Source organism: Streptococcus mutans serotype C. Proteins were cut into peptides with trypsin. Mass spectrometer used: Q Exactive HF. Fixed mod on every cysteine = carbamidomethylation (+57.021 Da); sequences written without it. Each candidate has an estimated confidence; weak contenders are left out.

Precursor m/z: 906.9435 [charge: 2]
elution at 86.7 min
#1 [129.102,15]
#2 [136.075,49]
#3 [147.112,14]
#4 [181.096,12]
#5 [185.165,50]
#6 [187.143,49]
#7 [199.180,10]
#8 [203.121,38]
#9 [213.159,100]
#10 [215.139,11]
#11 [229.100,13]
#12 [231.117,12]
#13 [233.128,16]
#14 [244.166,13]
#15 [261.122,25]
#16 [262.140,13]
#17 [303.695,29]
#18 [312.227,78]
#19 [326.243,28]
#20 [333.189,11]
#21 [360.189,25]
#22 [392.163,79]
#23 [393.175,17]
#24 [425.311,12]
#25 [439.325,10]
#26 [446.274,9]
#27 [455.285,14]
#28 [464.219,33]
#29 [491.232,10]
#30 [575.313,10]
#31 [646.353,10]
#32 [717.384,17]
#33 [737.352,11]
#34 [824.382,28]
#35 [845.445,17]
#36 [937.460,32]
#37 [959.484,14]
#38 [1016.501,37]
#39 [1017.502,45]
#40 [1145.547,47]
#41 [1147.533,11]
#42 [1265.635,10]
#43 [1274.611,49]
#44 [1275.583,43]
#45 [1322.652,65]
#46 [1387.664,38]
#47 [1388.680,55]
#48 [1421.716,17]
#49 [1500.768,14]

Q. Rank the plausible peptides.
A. MPYVGTNILSSSVAMDK - firm, 99%

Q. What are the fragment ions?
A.
129.102  y1-H2O
136.075  Imm-Y
147.112  y1
229.100  b2
262.140  y2
360.189  int(PYV)
392.163  b3
393.175  y3
464.219  y4
491.232  b4
737.352  y7
824.382  y8
937.460  y9
1145.547  b11-H2O
1265.635  y12
1322.652  y13
1421.716  y14